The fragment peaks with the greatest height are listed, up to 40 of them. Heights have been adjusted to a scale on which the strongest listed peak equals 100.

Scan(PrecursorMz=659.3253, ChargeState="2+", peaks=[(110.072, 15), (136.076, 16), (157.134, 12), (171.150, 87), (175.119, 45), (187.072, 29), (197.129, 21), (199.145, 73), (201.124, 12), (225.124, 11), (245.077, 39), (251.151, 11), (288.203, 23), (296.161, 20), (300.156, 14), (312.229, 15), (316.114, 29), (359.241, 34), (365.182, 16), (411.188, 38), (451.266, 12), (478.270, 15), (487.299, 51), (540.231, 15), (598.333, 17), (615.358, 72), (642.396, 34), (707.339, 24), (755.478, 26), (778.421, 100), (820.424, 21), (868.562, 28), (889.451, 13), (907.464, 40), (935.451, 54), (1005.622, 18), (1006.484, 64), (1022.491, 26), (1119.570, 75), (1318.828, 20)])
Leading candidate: (pyro)-QIADEYQQALR
Reliability: confident, 99%
Modified residues: cyclisation to pyroglutamate on the N-terminus; Formula: C57H88N16O20; Calculated mass: 1316.6361 Da; Backbone bonds with an ion: 9 of 10; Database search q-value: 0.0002; Observed mass: 1316.636 Da
Annotation: immonium Y at 136.08, y1 at 175.12, internal AD at 187.07, a2 at 197.13, b2 at 225.12, internal DE at 245.08, y2 at 288.20, b3 at 296.16, internal IAD at 300.16, internal ADE at 316.11, y3 at 359.24, b4 at 411.19, y4 at 487.30, b5 at 540.23, y5-NH3 at 598.33, y5 at 615.36, y6 at 778.42, y7-H2O at 889.45, y7 at 907.46, y8 at 1022.49

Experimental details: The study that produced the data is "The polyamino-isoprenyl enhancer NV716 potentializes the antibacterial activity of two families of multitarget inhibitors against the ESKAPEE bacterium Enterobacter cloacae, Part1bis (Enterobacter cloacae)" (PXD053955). The analysed material came from Enterobacter cloacae. Recorded for this sample: strain: ATCC 23355; material: cell lysate; extract: streptavidin enrichment of click-labelled proteins. Digested with trypsin. Mass spectrometer: Q Exactive Plus. Note that fragments of known charge are reported as if singly charged.